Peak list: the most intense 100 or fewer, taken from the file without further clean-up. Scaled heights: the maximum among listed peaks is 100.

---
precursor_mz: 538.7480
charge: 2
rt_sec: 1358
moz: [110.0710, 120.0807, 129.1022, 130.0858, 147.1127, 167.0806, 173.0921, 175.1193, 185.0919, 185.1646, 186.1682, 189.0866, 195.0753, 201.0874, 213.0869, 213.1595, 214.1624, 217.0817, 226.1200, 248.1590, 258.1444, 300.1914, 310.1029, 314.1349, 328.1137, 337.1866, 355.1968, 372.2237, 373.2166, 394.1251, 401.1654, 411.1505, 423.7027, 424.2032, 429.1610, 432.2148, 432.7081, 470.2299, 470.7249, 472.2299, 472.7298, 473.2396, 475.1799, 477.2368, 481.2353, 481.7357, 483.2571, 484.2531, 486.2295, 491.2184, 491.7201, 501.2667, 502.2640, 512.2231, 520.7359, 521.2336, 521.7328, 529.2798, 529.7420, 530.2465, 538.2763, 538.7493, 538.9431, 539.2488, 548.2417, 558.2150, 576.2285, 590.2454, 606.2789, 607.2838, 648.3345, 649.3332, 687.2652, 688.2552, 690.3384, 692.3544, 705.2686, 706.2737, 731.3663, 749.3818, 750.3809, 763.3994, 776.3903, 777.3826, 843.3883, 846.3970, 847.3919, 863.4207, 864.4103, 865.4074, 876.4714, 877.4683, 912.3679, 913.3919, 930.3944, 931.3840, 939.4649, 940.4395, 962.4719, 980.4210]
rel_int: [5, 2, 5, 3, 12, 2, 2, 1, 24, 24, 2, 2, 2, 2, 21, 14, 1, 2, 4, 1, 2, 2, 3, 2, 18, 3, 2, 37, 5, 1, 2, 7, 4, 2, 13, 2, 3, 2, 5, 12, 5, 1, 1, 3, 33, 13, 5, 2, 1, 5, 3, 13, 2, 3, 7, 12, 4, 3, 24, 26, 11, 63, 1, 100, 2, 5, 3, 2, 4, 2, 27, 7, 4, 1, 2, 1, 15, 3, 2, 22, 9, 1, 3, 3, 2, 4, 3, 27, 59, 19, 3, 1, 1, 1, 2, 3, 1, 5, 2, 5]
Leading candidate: DPDTFEPQK
Estimated confidence: very strong
Elemental formula: C47H69N11O18; Calculated monoisotopic mass: 1075.4822 Da; Error: -0.7 ppm; Cleavages seen: 7 of 8; Observed mass: 1075.481 Da; Order taken from the database: P7-Q8
Ions assigned: 538.7493 precursor²⁺, 864.4103 y7, 372.2237 y3, 481.2353 y8²⁺, 648.3345 y5, 530.2465 precursor-H2O²⁺ isotope, 185.0919 a2, 529.7420 precursor-H2O²⁺, 749.3818 y6, 213.0869 b2, 865.4074 y7 isotope, 328.1137 b3, 705.2686 b6, 481.7357 y8²⁺ isotope, 429.1610 b4, 501.2667 y4, 147.1127 y1, 472.2299 y8-H2O²⁺, 750.3809 y6 isotope, 411.1505 b4-H2O, 649.3332 y5 isotope, 472.7298 y8-H2O²⁺ isotope, 483.2571 y4-H2O, 129.1022 y1-H2O, 558.2150 b5-H2O, 846.3970 y7-H2O, 226.1200 internal-PQ, 423.7027 y7-H2O²⁺, 687.2652 b6-H2O, 130.0858 y1-NH3, 310.1029 b3-H2O, 576.2285 b5, 432.7081 y7²⁺, 706.2737 b6 isotope, 314.1349 internal-PDT, 731.3663 y6-H2O, 258.1444 y2-NH3, 401.1654 a4, 195.0753 b2-H2O, 590.2454 internal-PDTFE, 120.0807 F immonium, 217.0817 internal-DT, 189.0866 internal-DT-CO, 355.1968 y3-NH3, 424.2032 y7-H2O²⁺ isotope, 912.3679 b8-H2O

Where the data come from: Experimental condition: run type: standard. Fragmented using HCD. Origin: chemical peptide synthesis.